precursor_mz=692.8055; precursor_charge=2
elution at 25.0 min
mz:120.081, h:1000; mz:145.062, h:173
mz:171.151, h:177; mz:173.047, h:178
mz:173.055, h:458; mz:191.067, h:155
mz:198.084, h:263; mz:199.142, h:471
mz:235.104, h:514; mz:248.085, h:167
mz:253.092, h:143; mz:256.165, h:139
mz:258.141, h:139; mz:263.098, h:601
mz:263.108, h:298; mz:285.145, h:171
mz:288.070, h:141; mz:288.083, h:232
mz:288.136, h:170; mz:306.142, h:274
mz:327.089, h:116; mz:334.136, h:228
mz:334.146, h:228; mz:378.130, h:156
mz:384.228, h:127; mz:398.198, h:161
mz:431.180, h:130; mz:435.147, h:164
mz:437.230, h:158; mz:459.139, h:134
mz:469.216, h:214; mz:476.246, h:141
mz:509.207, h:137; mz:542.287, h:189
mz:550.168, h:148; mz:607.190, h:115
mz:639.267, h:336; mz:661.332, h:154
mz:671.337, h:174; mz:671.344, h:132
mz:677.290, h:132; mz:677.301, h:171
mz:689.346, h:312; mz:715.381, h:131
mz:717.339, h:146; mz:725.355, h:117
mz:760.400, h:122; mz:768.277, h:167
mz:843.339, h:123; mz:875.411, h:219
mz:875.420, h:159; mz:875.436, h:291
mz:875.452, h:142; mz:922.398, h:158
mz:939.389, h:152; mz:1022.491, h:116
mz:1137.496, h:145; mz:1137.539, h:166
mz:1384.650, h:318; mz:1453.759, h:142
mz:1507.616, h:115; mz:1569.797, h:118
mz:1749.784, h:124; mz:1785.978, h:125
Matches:
* VVGQSAFADFDGDG [99%]
PTMs: none | Explained intensity: 37% | Bonds covered: 9 of 13 | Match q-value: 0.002 | Protein match: T-cell immunomodulatory protein (ITFG1, Q8TB96) | Species: Homo sapiens | Neutral mass: 1383.596 Da | Stretches of unproven order: S5-A6, F7-A8, D13-G14
Identified fragments: {"191.067": "y2", "248.085": "y3", "199.142": "b2", "256.165": "b3", "384.228": "b4", "542.287": "b6", "760.400": "b8", "875.420": "b9", "1022.491": "b10", "1137.539": "b11", "173.055": "y2-18", "607.190": "y6-18", "671.344": "b7-18", "171.151": "a2", "288.083": "int. DGD", "288.136": "int. SAF-18", "306.142": "int. SAF", "334.136": "int. FAD", "378.130": "int. DFD", "435.147": "int. DFDG", "120.081": "Imm-F"}

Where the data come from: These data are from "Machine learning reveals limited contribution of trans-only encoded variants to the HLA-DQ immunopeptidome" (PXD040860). Sample: Homo sapiens. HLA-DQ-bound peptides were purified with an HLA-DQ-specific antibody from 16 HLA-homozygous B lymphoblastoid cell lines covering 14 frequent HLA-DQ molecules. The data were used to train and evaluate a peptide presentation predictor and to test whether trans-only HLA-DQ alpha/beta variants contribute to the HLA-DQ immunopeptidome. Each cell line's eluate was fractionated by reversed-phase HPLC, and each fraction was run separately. Sample conditions: run type: fraction series; strain: IHW09084; material: HLA-homozygous B lymphoblastoid cells; medium: RPMI with 15% fetal bovine serum and sodium pyruvate; extract: HLA-DQ-bound peptides (SPVL3 antibody affinity eluate); fraction: RP-HPLC fraction 22. Undigested sample; no protease applied. The measurements were made on TripleTOF 5600.